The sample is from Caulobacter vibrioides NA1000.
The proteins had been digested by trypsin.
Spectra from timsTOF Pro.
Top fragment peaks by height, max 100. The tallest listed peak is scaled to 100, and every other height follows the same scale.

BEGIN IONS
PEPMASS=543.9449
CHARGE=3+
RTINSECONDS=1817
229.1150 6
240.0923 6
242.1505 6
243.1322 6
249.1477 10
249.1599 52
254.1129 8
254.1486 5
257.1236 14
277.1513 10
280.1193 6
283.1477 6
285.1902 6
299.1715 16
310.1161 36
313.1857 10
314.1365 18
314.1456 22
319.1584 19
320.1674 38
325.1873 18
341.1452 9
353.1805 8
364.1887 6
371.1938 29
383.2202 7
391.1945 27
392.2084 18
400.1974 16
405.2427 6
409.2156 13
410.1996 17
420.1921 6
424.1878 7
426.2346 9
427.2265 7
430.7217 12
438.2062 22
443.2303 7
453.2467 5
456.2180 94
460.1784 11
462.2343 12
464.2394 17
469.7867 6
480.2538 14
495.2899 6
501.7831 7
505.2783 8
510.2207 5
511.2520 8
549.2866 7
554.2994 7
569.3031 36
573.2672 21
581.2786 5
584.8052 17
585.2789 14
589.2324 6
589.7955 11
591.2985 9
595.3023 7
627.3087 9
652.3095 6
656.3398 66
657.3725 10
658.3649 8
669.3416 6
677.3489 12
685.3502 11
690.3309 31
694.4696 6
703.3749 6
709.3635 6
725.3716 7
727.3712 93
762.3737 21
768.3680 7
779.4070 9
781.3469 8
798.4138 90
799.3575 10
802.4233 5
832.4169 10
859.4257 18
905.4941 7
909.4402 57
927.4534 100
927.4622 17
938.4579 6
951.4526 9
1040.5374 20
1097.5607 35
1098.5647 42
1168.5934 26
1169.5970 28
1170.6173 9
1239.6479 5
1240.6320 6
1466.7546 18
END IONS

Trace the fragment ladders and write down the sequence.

For precursor m/z 543.9449 and charge 3+: neutral mass 1628.813 Da.

y ladder as read from the C-terminus, with water plus a proton (19.018) as the base:
y(n) 319.1584: +300.1406 = a mass that would fit H + Y, or N + W
y(n) 456.2180: +137.0596 = H
y(n) 569.3031: +113.0851 = L/I
y(n) 656.3398: +87.0367 = S
y(n) 727.3712: +71.0314 = A
y(n) 798.4138: +71.0426 = A
y(n) 927.4534: +129.0396 = E
y(n) 1040.5374: +113.0840 = L/I
y(n) 1097.5607: +57.0233 = G
y(n) 1168.5934: +71.0327 = A
y(n) 1239.6479: +71.0545 = A
From the final y ion to the whole peptide (MH+): 390.17 = an unresolved gap

b series from the N-terminal end, starting value H+ (1.007):
b2 277.1513: +276.1440 = a mass that would fit L/I + Y
b3 391.1945: +114.0432 = N
b4 462.2343: +71.0398 = A
b(n) 703.3749: +241.1406 = a mass that would fit L/I + Q
b(n) 832.4169: +129.0420 = E

Reading, N- to C-terminus: <276.1440>NAAGLEAASLH<300.1406> (unresolved stretches are given as masses). L stands for leucine or isoleucine, which have the same mass.

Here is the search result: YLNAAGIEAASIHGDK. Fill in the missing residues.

276.1440 = YL (calculated 276.147)
300.1406 = GDK (calculated 300.143)
Total: 1628.816 Da calculated, 1628.813 Da from the precursor.

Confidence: almost certain
Annotation: int(AGI) at 242.1505 | int(IE) at 243.1322 | a2 at 249.1599 | int(NAA) at 257.1236 | b2 at 277.1513 | int(LNA) at 299.1715 | int(HGD) at 310.1161 | int(AAGI) at 313.1857 | int(NAAG) at 314.1456 | y3 at 319.1584 | y7++ at 364.1887 | int(AGIE) at 371.1938 | b3 at 391.1945 | int(ASIH) at 409.2156 | y4-H2O at 438.2062 | y4 at 456.2180 | b4 at 462.2343 | y9++ at 464.2394 | y11++ at 549.2866 | y5 at 569.3031 | b6-NH3 at 573.2672 | y12++ at 584.8052 | y6 at 656.3398 | y14++ at 677.3489 | b7 at 703.3749 | y7-H2O at 709.3635 | y15-NH3++ at 725.3716 | y7 at 727.3712 | y8 at 798.4138 | b8 at 832.4169 | y9-H2O at 909.4402 | y9 at 927.4534 | y10 at 1040.5374 | y11 at 1097.5607 | y11 iso1 at 1098.5647 | y12 at 1168.5934 | y12 iso1 at 1169.5970 | y13 at 1239.6479 | y15 at 1466.7546